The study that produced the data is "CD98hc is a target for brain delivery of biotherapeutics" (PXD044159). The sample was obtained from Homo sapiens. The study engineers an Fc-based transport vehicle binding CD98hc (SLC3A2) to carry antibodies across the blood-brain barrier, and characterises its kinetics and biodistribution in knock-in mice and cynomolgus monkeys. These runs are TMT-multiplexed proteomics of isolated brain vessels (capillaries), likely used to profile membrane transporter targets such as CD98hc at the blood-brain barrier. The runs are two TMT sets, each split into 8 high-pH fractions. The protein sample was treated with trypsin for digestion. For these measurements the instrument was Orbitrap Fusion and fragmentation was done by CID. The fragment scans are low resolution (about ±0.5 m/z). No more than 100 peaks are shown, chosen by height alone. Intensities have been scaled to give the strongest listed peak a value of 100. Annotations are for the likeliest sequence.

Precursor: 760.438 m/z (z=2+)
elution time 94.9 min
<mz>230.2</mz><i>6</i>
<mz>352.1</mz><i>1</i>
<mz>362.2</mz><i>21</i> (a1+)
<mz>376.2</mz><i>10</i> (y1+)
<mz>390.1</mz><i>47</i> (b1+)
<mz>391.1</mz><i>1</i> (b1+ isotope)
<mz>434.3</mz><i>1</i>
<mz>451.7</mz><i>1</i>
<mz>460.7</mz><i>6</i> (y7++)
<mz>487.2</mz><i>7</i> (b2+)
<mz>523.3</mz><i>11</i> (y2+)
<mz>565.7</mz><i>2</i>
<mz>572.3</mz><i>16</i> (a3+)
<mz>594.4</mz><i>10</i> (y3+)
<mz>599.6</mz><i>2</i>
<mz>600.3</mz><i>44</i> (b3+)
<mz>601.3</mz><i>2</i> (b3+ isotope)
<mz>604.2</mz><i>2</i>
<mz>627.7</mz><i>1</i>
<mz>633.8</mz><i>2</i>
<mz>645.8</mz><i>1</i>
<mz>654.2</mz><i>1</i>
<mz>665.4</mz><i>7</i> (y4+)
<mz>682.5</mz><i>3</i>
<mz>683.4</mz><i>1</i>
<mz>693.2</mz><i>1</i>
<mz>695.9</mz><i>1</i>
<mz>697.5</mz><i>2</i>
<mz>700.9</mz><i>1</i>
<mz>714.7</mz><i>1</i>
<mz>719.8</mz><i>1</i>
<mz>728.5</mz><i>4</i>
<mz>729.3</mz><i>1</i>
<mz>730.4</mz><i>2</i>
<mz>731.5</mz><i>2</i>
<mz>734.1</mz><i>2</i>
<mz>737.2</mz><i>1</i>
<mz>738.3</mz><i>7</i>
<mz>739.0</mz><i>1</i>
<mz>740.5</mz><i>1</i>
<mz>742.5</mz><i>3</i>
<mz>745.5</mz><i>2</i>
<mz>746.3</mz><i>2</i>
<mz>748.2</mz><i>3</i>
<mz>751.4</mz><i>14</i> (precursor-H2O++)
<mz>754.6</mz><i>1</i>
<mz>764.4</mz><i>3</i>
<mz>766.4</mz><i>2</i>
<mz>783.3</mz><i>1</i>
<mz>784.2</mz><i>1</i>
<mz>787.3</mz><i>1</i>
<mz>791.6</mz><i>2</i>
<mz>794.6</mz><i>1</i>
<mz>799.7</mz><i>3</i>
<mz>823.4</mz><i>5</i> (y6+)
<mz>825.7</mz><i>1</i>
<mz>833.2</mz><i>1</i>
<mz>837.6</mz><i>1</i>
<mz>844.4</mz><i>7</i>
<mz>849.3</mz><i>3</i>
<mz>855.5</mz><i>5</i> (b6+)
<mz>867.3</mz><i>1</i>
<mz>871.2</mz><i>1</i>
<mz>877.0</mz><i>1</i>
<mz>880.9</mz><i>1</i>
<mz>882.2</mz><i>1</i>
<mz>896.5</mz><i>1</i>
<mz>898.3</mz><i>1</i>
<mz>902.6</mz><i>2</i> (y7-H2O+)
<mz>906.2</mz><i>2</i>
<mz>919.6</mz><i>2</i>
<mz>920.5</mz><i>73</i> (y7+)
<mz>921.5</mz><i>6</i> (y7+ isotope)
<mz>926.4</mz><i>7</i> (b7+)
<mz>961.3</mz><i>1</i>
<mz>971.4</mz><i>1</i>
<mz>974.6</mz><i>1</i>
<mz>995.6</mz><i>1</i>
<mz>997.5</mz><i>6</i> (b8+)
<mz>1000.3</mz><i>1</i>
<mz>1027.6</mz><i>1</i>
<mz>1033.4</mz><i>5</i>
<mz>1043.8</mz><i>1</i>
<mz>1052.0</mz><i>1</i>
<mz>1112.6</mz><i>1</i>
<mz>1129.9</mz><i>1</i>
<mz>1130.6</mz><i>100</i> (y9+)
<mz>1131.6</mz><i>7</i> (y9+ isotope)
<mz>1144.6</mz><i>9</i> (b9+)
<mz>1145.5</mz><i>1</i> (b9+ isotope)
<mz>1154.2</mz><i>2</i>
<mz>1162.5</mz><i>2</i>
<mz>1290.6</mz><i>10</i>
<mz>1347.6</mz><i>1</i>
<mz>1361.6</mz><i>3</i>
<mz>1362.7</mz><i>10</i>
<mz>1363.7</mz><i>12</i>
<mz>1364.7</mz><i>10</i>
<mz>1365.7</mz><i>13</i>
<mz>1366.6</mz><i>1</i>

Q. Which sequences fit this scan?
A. (+229.16)-C(+57.02)PLPGTAAFK(+229.16)
Reliability: very strong

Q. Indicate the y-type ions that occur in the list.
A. y1, y2, y3, y4, y6, y7 and y9.